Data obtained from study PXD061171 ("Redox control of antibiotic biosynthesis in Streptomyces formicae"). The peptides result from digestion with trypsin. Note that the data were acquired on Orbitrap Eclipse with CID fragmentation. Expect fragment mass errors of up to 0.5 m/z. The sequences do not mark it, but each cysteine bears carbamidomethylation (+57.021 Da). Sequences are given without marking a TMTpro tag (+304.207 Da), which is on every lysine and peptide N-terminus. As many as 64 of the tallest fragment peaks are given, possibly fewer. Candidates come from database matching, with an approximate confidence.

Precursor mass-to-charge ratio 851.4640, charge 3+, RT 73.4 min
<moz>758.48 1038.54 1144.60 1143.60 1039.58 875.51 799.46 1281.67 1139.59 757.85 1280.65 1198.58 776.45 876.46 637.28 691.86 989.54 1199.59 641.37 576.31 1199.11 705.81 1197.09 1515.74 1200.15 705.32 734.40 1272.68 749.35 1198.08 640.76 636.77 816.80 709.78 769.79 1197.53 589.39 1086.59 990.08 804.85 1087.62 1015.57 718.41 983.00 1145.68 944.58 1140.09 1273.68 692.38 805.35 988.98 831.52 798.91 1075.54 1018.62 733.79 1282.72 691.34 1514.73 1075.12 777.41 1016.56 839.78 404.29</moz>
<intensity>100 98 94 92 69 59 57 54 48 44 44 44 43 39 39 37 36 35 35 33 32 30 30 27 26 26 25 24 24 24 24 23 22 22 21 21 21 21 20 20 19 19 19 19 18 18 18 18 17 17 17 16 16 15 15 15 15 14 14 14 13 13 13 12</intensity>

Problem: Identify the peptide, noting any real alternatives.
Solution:
1. VGDTVVYPHHGAALIEAIETR 0.99

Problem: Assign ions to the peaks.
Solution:
404.29: b1
576.31: b3
589.39: y5
637.28: b9^2+
640.76: y12^2+
705.81: b10^2+
709.78: y13^2+
718.41: y6
733.79: b11^2+
757.85: y14^2+
769.79: b12^2+
776.45: b5
777.41: b5 iso1
804.85: b13^2+
831.52: y7
839.78: y15^2+
875.51: b6
876.46: b6 iso1
944.58: y8
983.00: b16^2+
988.98: y18^2+
1015.57: y9
1016.56: y9 iso1
1038.54: b7
1039.58: b7 iso1
1075.54: y20^2+
1086.59: y10
1139.59: b19^2+
1143.60: y11
1272.68: b9
1273.68: b9 iso1
1280.65: y12
1514.73: y14

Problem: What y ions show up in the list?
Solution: y5, y6, y7, y8, y9, y10, y11, y12, y13, y14, y15, y18 and y20.

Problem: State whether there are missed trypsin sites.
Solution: Zero missed sites.

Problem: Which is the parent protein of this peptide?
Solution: RNA polymerase-binding transcription factor CarD (KY5_3734c, A0A291QAU8), residues 5 to 25 (shared; other genes: 1).